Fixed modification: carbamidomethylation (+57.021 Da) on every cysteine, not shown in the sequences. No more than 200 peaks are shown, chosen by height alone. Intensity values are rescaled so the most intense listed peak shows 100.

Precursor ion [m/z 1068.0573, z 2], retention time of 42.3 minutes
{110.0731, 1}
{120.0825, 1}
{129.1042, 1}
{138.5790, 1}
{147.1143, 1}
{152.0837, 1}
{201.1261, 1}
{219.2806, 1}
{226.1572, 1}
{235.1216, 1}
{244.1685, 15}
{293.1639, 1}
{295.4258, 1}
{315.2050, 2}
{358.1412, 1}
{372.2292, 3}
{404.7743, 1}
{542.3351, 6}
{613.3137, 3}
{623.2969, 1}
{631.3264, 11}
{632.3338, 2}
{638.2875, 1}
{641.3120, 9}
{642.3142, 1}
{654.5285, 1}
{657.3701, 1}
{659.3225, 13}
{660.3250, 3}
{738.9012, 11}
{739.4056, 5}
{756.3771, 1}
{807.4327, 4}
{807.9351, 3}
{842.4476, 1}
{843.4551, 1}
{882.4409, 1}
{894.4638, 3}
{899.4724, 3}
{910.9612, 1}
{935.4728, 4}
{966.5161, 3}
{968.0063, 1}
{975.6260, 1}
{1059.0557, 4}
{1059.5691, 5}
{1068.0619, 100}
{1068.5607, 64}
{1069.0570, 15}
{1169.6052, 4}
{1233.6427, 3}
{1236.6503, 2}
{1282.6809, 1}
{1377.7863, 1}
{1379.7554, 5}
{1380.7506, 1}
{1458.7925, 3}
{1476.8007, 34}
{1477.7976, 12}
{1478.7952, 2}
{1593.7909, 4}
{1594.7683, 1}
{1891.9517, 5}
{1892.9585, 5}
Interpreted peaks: 110.0731 imm. H, 120.0825 imm. F, 129.1042 y1-18, 147.1143 y1, 201.1261 b2, 226.1572 y2-18, 235.1216 internal-HP, 244.1685 y2, 315.2050 y3, 358.1412 internal-GGQD, 372.2292 y4, 542.3351 y6, 631.3264 a6, 632.3338 a6 isotope, 641.3120 b6-18, 642.3142 b6-18 isotope, 657.3701 y7, 659.3225 b6, 660.3250 b6 isotope, 738.9012 y17^2, 739.4056 y17^2 isotope, 756.3771 b7, 807.4327 y18^2, 807.9351 y18^2 isotope, 842.4476 y9, 843.4551 y9 isotope, 882.4409 b19^2, 894.4638 y20^2, 899.4724 y10, 910.9612 b20^2, 966.5161 b9, 968.0063 y21^2, 1059.0557 parent-18^2, 1068.0619 parent^2, 1068.5607 parent^2 isotope, 1069.0570 parent^2 2nd isotope, 1169.6052 y14, 1236.6503 b13, 1282.6809 y15, 1379.7554 y16, 1380.7506 y16 isotope, 1458.7925 y17-18, 1476.8007 y17, 1477.7976 y17 isotope, 1478.7952 y17 2nd isotope, 1593.7909 b17, 1891.9517 b21, 1892.9585 b21 isotope
ID: SLFSSHPPLGGGVGGQDGLGAPK
Conf.: 99%
Mods: none
Chemical formula: C94H147N27O30
Theoretical neutral mass: 2134.0807 Da
Mass error: +9.0 ppm
Share of listed intensity explained: 94%
Bond coverage: 15 of 22
Taxon: Homo sapiens
Residues the ladder does not order: S1-L2, G10-V13, G15-Q16, G18-L19

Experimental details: Source species: Homo sapiens. Proteins were proteolysed with trypsin. Fragmentation type: HCD.